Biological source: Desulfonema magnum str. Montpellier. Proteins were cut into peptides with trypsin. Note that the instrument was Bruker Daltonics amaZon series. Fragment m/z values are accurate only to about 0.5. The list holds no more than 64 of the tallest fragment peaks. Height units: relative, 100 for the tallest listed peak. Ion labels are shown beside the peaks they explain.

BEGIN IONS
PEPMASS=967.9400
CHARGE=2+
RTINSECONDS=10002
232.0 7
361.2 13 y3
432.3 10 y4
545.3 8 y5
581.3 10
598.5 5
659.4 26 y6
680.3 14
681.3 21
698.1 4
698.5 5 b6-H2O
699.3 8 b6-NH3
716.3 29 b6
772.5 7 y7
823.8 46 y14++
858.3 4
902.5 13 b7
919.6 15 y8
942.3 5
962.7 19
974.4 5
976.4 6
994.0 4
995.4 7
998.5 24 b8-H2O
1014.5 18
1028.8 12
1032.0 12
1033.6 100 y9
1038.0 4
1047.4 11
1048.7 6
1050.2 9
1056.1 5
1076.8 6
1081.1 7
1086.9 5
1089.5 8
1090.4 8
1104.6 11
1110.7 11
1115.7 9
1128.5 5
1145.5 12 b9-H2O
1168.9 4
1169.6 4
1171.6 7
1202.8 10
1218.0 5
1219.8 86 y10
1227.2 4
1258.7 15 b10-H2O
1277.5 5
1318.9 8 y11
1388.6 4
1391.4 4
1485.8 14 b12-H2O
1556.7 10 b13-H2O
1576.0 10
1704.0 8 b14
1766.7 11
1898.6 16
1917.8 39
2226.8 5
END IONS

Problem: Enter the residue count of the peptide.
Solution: It contains 16 residues.

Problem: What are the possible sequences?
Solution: EC(cam)PETVWNFINLAEGR
Match probability: 99%

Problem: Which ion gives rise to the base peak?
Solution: The ion at m/z 1033.6 is y9, corresponding to the last 9 residues (NFINLAEGR), charge 1+.

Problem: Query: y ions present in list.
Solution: y3, y4, y5, y6, y7, y8, y9, y10, y11 and y14.

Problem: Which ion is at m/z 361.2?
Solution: The peak at m/z 361.2 is the ion y3, which here means the last 3 residues (EGR), charge 1+.

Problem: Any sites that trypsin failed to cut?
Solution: Zero missed sites.